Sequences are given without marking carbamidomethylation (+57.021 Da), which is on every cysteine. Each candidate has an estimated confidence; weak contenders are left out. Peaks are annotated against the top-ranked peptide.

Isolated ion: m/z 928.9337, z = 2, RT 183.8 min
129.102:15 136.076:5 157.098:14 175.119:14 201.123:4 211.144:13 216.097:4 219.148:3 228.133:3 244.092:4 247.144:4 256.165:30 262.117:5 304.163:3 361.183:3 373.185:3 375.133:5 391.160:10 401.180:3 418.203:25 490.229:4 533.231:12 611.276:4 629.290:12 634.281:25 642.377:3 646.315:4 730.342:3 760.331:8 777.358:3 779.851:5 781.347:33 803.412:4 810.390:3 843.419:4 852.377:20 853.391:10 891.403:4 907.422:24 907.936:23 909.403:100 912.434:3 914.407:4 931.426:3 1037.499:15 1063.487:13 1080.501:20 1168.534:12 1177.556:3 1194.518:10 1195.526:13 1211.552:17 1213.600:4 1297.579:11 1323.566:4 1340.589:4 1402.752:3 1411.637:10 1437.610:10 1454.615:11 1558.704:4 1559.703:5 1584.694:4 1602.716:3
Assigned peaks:
175.119  y1+ +R
304.163  y2+ +E
418.203  y3+ +N
533.231  y4+ +D
634.281  y5+ +T
781.347  y6+ +F
852.377  y7+ +A
909.403  y8+ +G
1080.501  y9+ +K[+43.0058]
1211.552  y10+ +M
1340.589  y11+ +E
1454.615  y12+ +N
157.098  b2+ +GV
256.165  b3+ +V
646.315  b6+ +FNE
777.358  b7+ +M
401.180  y3-NH3+
891.403  y8-H2O+
1063.487  y9-NH3+
1194.518  y10-NH3+
1323.566  y11-NH3+
1437.610  y12-NH3+
1584.694  y13-NH3+
629.290  b6-NH3+
760.331  b7-NH3+
931.426  b8-NH3+
129.102  a2+
216.097  int(NE-CO)
219.148  int(VF-CO)
244.092  int(NE)
247.144  int(VF)
262.117  int(FN)
361.183  int(VFN)
375.133  int(NEM)
391.160  int(FNE)
490.229  int(VFNE)
1195.526  y10-NH3+ 13C
Matches: {"GVVFNEMK[+43.0058]GAFTDNER": "confident, 99%"}
PTMs: carbamylation on K8
Chemical formula: C79H121N23O27S
Error: +0.3 ppm
Share of listed intensity explained: 72%
Cleavages seen: 14 of 15
From protein: Presequence protease, mitochondrial (PITRM1, Q5JRX3)
Protein positions: 200-215
Species: Homo sapiens
Residues the ladder does not order: G1-V2

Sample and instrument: The origin of the sample is Homo sapiens. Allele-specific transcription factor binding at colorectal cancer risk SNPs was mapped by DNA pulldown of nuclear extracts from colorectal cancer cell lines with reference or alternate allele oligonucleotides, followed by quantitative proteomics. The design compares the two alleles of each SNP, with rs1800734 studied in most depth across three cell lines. Recorded for this sample: strain: LoVo. Digestion was done with trypsin. The fragments were produced by HCD.